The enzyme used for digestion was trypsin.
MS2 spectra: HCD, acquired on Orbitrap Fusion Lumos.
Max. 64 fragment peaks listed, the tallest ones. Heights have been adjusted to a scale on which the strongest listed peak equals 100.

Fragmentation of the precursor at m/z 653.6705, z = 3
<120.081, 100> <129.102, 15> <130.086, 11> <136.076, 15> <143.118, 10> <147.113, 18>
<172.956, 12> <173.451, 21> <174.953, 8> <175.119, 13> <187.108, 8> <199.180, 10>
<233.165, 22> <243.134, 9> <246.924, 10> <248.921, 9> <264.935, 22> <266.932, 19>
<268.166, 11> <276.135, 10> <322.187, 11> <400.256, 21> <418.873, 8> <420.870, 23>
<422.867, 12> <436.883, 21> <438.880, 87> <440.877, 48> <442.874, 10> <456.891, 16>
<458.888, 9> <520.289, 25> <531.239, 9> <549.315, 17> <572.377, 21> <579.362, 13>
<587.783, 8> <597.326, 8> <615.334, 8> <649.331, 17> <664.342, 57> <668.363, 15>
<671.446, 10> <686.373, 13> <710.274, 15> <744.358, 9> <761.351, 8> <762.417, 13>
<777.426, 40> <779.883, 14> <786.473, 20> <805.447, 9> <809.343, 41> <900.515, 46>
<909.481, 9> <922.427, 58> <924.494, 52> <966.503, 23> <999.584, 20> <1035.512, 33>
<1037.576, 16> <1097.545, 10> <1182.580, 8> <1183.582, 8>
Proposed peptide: DVDHQDVLLFIDNIFR - very strong
Bond coverage: 9 of 15
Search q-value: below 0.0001
Measured neutral mass: 1957.990 Da
Order not shown by the fragments: D1-D6, N13-I14
Ions assigned: 175.12: y1, 322.19: y2, 549.32: y4, 664.34: y5, 777.43: y6, 924.49: y7, 1037.58: y8, 710.27: b6, 809.34: b7, 922.43: b8, 1035.51: b9, 1182.58: b10, 187.11: a2, 120.08: imm. F, 1183.58: b10 13C